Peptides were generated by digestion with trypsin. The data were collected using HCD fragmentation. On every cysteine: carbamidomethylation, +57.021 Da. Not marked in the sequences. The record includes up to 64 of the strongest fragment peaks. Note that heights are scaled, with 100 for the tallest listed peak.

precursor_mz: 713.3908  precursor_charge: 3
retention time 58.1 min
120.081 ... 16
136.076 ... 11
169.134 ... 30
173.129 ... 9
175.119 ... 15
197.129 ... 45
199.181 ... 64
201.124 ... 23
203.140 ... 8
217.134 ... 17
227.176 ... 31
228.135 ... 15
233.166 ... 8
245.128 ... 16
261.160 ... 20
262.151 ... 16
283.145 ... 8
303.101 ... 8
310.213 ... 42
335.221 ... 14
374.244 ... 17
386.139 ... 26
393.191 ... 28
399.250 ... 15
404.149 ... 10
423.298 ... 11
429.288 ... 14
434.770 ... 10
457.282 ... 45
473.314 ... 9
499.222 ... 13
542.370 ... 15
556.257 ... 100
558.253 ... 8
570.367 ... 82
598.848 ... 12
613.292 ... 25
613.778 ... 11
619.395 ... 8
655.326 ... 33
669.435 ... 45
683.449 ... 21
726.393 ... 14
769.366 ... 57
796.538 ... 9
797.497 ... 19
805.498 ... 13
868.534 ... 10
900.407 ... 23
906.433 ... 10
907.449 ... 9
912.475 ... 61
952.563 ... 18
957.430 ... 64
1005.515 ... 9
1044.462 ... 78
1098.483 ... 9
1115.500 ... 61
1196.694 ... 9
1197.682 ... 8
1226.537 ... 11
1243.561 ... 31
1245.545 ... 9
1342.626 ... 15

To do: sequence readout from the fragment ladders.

The precursor ion at m/z 713.3908 carries charge 3+, so its neutral mass is 2137.151 Da.

Stepping through the y ions from the C-terminus, beginning from water plus a proton (19.018):
y1 175.119: +156.101 = R
y2 262.151: +87.032 = S
y3 393.191: +131.040 = M
y4 556.257: +163.066 = Y
y5 655.326: +99.069 = V
y6 769.366: +114.040 = N
y7 900.407: +131.041 = M
y8 957.430: +57.023 = G
y9 1044.462: +87.032 = S
y10 1115.500: +71.038 = A
y11 1243.561: +128.061 = Q
y12 1342.626: +99.065 = V
From the last y ion to the intact peptide (MH+): 795.53 = a gap, left open

We read the b series from the N-terminus, starting from a proton (1.007):
b2 227.176: +226.169 = a mass that would fit L/I + L/I
b4 423.298: +196.122 = a gap, perhaps P + V
b6 683.449: +260.151 = a gap, perhaps F + L/I
b7 796.538: +113.089 = L/I

Reading, N- to C-terminus: {226.169}{196.122}{260.151}LVQASGMNVYMSR (unresolved stretches are given as masses). L = Leu or Ile.

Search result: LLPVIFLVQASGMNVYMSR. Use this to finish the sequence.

- LL: calculated 226.168, observed 226.169
- PV: calculated 196.121, observed 196.122
- IF: calculated 260.152, observed 260.151
The peptide's calculated mass is 2137.143 Da.

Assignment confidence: 0.98
Explained peaks:
- immonium F, 120.081
- immonium Y, 136.076
- PV-CO internal, 169.134
- y1, 175.119
- PV internal, 197.129
- a2, 199.181
- b2, 227.176
- VQ internal, 228.135
- IF-CO internal, 233.166
- y2-NH3, 245.128
- IF internal, 261.160
- y2, 262.151
- LPV internal, 310.213
- IFL internal, 374.244
- y3, 393.191
- b4, 423.298
- PVIF internal, 457.282
- VIFL internal, 473.314
- y4, 556.257
- y10++, 558.253
- PVIFL internal, 570.367
- y5, 655.326
- PVIFLV internal, 669.435
- b6, 683.449
- y6, 769.366
- b7, 796.538
- y7, 900.407
- y8, 957.430
- y9, 1044.462
- y10-NH3, 1098.483
- y10, 1115.500
- y11-NH3, 1226.537
- y11, 1243.561
- y12, 1342.626